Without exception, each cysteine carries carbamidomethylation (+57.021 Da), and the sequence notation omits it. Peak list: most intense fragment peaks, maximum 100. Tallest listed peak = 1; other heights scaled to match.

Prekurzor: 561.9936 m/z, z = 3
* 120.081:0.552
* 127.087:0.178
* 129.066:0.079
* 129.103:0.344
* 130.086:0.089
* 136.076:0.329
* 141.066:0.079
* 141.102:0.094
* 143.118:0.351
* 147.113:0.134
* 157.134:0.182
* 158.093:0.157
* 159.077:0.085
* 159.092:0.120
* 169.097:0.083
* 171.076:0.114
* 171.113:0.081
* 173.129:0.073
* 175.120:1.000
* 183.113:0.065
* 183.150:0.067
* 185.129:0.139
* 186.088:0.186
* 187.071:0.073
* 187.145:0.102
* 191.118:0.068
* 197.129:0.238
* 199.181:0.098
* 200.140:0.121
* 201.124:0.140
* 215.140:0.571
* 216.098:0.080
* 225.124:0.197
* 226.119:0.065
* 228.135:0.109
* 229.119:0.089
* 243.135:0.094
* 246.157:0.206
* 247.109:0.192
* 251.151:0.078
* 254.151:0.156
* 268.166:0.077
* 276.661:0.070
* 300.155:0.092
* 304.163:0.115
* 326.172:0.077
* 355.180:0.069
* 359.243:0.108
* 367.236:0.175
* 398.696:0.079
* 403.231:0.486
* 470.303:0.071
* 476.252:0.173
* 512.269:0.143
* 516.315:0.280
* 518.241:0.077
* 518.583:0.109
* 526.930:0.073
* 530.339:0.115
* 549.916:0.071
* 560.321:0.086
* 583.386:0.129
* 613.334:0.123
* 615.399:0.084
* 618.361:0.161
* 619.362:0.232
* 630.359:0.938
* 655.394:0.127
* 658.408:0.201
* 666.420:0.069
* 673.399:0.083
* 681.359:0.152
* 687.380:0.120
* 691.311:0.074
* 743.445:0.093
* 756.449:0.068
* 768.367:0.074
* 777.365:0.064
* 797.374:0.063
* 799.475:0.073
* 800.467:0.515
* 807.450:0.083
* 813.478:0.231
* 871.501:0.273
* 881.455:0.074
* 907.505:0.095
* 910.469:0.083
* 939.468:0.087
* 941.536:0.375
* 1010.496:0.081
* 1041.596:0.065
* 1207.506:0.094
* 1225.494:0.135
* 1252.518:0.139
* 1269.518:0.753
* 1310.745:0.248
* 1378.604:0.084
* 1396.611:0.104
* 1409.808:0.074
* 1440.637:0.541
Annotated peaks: 158.093 (y1-NH3+) | 175.120 (y1+) | 304.163 (y2+) | 403.231 (y3+) | 470.303 (b4+) | 516.315 (y4+) | 583.386 (b5+) | 613.334 (y5-NH3+) | 630.359 (y5+) | 666.420 (b6-H2O+) | 743.445 (y6+) | 800.467 (y7+) | 813.478 (b7+) | 871.501 (y8+) | 941.536 (b9+) | 1310.745 (y12-NH3+)
Match: KVEILTEAGINIVER
Estimated confidence: 99%
Molecular formula: C74H130N20O24
Calculated monoisotopic mass: 1682.9567 Da
Error: +1.4 ppm
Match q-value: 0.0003
Protein match: GTP cyclohydrolase-2 (ribA, A0A144QF92)
Taxon: Enterobacter cloacae
Residues the ladder does not order: K1-I4, T6-E7

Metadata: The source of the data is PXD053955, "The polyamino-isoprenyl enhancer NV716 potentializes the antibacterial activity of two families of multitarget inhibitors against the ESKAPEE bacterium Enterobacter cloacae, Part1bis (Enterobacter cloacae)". Biological source: Enterobacter cloacae. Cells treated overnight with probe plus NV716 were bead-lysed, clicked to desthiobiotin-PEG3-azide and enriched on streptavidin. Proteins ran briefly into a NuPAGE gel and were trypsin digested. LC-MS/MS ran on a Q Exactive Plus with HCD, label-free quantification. Experimental condition: strain: ATCC 23355; material: cell lysate; extract: streptavidin enrichment of click-labelled proteins. The digestion used trypsin. MS instrument: Q Exactive Plus. Fragment peaks have been charge-reduced to 1+ wherever their charge could be determined.